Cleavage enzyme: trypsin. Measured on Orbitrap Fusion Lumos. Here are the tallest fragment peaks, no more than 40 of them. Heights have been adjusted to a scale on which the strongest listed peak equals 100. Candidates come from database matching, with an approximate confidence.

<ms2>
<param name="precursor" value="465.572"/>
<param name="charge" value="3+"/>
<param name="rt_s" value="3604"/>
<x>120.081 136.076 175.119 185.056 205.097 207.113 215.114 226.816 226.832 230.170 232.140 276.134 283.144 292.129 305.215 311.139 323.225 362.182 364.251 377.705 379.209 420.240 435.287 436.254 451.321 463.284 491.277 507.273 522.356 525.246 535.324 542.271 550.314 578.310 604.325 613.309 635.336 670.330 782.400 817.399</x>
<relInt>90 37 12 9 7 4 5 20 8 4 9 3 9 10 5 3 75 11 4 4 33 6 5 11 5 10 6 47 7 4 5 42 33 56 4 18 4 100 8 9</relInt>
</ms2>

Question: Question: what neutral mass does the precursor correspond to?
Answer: 1393.694 Da, obtained as 3 × (m/z − 1.00728).

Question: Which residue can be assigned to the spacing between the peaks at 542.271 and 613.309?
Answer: Spacing 71.038 -> alanine (A), residue mass 71.037.

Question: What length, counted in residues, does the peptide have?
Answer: Length: 10 residues.

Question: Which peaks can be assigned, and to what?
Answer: 670.330 y(6) | 120.081 imm. F | 578.310 b(3) | 507.273 b(2) | 542.271 y(4) | 136.076 imm. Y | 550.314 a(3) | 379.209 y(3) | 613.309 y(5) | 175.119 y(1) | 362.182 y(3)-NH3 | 292.129 int. GAY | 283.144 int. YF-CO | 817.399 y(7) | 232.140 y(2) | 782.400 b(5) | 205.097 int. FG | 420.240 b(1) | 215.114 y(2)-NH3 | 305.215 cleaved tag | 525.246 y(4)-NH3 | 311.139 int. YF | 276.134 int. AFG

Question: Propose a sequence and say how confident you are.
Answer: [TMTpro]-DSAFGAYFGR (confidence 99%)

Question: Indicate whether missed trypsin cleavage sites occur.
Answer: No missed cleavages.

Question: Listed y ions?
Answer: y1, y2, y3, y4, y5, y6 and y7.

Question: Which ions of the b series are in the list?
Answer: b1, b2, b3 and b5.